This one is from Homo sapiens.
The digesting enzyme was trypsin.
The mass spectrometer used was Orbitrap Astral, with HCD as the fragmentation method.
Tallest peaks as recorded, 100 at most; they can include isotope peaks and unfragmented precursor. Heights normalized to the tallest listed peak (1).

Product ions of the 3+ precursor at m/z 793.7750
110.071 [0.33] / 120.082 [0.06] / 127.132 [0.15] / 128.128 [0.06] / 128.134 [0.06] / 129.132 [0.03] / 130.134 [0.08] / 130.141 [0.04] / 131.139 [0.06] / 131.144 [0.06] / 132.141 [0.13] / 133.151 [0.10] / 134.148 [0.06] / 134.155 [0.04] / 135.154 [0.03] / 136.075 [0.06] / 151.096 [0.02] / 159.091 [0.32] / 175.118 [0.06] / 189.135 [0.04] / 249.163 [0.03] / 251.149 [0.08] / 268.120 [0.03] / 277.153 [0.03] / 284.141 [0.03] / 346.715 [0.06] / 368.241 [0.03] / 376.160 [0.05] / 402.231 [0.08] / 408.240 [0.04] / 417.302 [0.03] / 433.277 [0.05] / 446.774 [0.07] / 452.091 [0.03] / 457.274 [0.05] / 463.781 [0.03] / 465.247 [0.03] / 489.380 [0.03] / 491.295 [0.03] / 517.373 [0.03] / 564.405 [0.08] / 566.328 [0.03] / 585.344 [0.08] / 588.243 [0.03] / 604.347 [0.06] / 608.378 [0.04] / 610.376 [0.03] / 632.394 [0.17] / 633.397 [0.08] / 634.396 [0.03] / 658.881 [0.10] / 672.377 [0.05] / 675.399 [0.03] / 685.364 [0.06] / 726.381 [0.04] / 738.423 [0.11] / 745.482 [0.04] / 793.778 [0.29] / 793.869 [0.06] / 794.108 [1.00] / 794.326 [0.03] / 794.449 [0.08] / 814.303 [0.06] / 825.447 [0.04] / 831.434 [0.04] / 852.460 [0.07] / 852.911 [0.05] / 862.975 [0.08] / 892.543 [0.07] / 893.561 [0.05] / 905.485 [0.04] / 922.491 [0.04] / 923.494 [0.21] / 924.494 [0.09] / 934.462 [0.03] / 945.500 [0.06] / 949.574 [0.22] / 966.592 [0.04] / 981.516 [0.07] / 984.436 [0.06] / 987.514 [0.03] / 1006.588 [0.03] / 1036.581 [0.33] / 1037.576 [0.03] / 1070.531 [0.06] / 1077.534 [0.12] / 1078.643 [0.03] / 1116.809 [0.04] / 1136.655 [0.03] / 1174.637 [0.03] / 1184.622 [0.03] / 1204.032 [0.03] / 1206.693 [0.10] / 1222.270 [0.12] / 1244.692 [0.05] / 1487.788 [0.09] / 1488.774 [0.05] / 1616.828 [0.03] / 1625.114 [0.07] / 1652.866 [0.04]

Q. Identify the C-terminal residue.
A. R = arginine.

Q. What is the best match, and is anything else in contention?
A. [TMTpro]-LVDLFGWAHLANTYISVR
ID confidence: 0.99

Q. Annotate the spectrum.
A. 110.071 (imm(H)), 120.082 (imm(F)), 127.132 (tag reporter), 128.128 (tag reporter), 128.134 (tag reporter), 129.132 (tag reporter), 130.134 (tag reporter), 130.141 (tag reporter), 131.139 (tag reporter), 131.144 (tag reporter), 132.141 (tag reporter), 133.151 (tag reporter), 134.148 (tag reporter), 134.155 (tag reporter), 135.154 (tag reporter), 136.075 (imm(Y)), 159.091 (imm(W)), 175.118 (y_1), 251.149 (HL internal), 457.274 (y_4-NH3), 489.380 (a_2), 517.373 (b_2), 632.394 (b_3), 633.397 (b_3 isotope), 634.396 (b_3 2nd isotope), 672.377 (b_9++), 738.423 (y_6), 745.482 (b_4), 793.778 (p+++), 852.460 (y_7), 862.975 (b_13-H2O++), 892.543 (b_5), 905.485 (y_8-H2O), 923.494 (y_8), 924.494 (y_8 isotope), 949.574 (b_6), 981.516 (y_17++), 1036.581 (y_9), 1037.576 (y_9 isotope), 1206.693 (b_8), 1244.692 (y_11), 1487.788 (y_13), 1616.828 (y_14-H2O)